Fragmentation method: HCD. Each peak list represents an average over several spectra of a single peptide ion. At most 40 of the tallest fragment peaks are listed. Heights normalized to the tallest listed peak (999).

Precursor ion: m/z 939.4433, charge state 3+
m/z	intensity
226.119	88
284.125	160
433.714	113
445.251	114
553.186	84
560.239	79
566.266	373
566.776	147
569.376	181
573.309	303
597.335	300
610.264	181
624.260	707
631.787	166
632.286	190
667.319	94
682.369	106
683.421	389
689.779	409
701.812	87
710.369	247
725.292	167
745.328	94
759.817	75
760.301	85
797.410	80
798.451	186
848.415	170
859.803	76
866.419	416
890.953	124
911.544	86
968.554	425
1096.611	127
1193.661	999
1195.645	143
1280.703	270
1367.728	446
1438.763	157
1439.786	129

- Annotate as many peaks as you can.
  y11 (1193.661), b10++ (624.260), y13 (1367.728), y9 (968.554), b7-H3PO4 (866.419), b11++ (689.779), y6 (683.421), b4 (573.309), y11++ (597.335), y12 (1280.703), b5 (710.369), y7 (798.451), y5 (569.376), b12++ (725.292), int PGE (284.125), y14 (1438.763), y14 13C (1439.786), y10 (1096.611), b3 (445.251), b7-H3PO4++ (433.714), a5 (682.369), int PQ (226.119), y8 (911.544), b13-NH3++ (760.301), b6 (797.410), b13-H2O++ (759.817)

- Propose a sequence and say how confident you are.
  (+144.10)-TQAQHSS(+79.97)PGEMASSPQGLDNPALLR
Probability correct: 0.90
Not ruled out: (+144.10)-TQAQHS(+79.97)SPGEMASSPQGLDNPALLR, 0.10
Same sequence; the site is what is uncertain.

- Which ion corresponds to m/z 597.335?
  The ion y11++ accounts for m/z 597.335: the last 11 residues (PQGLDNPALLR), charge 2+.

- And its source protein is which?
  Protein DDI1 homolog 2 (Ddi2, A2ADY9), residues 115 to 139.

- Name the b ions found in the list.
  b3, b4, b5, b6, b10, b11 and b12.